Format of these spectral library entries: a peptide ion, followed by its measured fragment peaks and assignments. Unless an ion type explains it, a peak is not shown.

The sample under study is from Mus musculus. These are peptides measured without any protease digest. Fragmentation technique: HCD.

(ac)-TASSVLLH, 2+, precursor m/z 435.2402
110.07 20 Imm-H
116.07 16 a1
131.08 13 internal AS-CO
141.07 2 internal AS-H2O
144.07 22 b1
147.08 3 internal SS-CO
156.08 100 y1
157.06 2 internal SS-H2O
159.08 13 internal AS
175.07 3 internal SS
187.11 6 a2
197.09 52 b2-H2O
213.16 3 internal VL
215.10 6 b2
251.15 6 y2-H2O
269.16 39 y2
274.14 12 a3
275.67 7 y5-H2O 2+
284.12 8 b3-H2O
300.19 12 internal SVL
302.13 3 b3
319.19 2 y6-H2O 2+
328.19 3 y6 2+
345.18 2 internal ASSV
354.71 3 y7-H2O 2+
371.16 4 b4-H2O
382.25 23 y3
387.22 9 internal SSVL
470.22 2 b5-H2O
481.31 11 y4
550.34 2 y5-H2O
568.35 19 y5
637.37 2 y6-H2O
655.38 17 y6
708.40 3 y7-H2O
726.41 7 y7
Assignment confidence: 99%

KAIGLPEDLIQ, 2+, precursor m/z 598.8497
130.05 66 y1-NH3
147.08 100 y1
260.16 18 y2
282.18 5 b6-NH3 2+
313.22 7 b3
455.33 5 a5
483.33 32 b5
580.39 9 b6
714.37 8 y6
824.45 16 b8
937.54 31 b9
1050.62 17 b10
Assignment confidence: 99%